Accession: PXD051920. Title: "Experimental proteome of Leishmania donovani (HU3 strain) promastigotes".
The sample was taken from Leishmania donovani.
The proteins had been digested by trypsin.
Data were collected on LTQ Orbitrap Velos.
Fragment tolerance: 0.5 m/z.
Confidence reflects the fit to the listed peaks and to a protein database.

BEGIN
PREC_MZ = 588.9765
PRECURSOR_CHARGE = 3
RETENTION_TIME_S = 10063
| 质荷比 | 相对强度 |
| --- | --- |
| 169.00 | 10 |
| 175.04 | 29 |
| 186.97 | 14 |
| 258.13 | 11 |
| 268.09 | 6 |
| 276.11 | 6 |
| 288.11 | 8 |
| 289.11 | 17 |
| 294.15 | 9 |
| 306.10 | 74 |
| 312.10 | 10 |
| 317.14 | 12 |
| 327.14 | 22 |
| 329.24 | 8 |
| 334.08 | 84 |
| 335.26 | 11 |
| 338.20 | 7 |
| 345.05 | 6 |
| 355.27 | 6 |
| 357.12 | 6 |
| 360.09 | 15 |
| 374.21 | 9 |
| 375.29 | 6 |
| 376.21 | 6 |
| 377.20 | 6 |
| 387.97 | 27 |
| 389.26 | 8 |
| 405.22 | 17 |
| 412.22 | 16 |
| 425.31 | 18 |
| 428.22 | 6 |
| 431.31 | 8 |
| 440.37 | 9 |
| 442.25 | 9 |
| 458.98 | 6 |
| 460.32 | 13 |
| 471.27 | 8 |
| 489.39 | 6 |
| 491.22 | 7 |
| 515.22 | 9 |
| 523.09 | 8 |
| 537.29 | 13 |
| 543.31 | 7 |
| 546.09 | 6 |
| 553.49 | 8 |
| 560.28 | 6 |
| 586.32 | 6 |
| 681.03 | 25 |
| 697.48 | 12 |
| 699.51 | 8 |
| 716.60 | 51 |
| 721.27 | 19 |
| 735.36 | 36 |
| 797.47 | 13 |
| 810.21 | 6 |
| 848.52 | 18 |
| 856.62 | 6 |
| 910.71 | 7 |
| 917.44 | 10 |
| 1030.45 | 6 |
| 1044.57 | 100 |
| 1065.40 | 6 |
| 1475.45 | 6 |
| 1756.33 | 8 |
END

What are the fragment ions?
175.04 -> y1+, 294.15 -> y2-H2O+, 306.10 -> a2+, 312.10 -> y2+, 334.08 -> b2+, 377.20 -> a3+, 405.22 -> b3+, 425.31 -> y3+, 523.09 -> y8++, 537.29 -> a4+, 681.03 -> y11++, 716.60 -> y12++, 721.27 -> b6+, 735.36 -> y5+, 848.52 -> y6+, 917.44 -> b8+, 1030.45 -> b9+, 1044.57 -> y8+

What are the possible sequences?
1. FWAC[Carbamidomethyl]GVPVIYFIHR: 0.99

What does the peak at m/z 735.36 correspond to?
The identity of the m/z 735.36 peak is y5+: the last 5 residues (YFIHR), charge 1+.

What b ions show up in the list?
b2, b3, b6, b8 and b9.

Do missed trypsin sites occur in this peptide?
No missed sites.